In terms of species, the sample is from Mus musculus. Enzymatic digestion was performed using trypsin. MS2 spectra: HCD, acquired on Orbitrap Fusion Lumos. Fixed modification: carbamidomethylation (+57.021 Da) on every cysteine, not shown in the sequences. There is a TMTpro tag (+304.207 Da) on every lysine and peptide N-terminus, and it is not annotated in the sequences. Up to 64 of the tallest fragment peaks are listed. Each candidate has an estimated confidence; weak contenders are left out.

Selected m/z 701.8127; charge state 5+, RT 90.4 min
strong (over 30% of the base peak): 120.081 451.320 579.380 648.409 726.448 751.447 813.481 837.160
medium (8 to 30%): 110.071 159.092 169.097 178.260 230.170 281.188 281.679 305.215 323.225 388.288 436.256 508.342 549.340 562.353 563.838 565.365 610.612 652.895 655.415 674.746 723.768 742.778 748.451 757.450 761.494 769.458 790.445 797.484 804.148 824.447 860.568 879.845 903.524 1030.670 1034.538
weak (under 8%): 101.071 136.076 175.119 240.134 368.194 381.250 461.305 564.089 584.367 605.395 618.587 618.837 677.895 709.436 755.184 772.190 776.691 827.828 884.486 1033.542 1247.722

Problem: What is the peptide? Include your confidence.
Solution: MIVIVLGHHLGKDFTPAAQAAFQK
Match probability: 99%

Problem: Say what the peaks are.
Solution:
451.320  y1
120.081  immonium F
726.448  y3
648.409  b3
837.160  b18(3+)
813.481  b17(3+)
579.380  y2
757.450  b15(3+)
562.353  y2-NH3
879.845  b19(3+)
305.215  whole tag
761.494  b4
110.071  immonium H
549.340  b2
674.746  b13(3+)
652.895  b9(2+)
797.484  y4
1030.670  b7
860.568  b5
281.679  y2-NH3(2+)
436.256  b1
723.768  b14(3+)
903.524  b20(3+)
169.097  PA internal
584.367  b8(2+)
101.071  immonium Q
240.134  PAA internal
709.436  b10(2+)
368.194  PAAQ internal

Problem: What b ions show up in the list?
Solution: b1, b2, b3, b4, b5, b7, b8, b9, b10, b13, b14, b15, b17, b18, b19 and b20.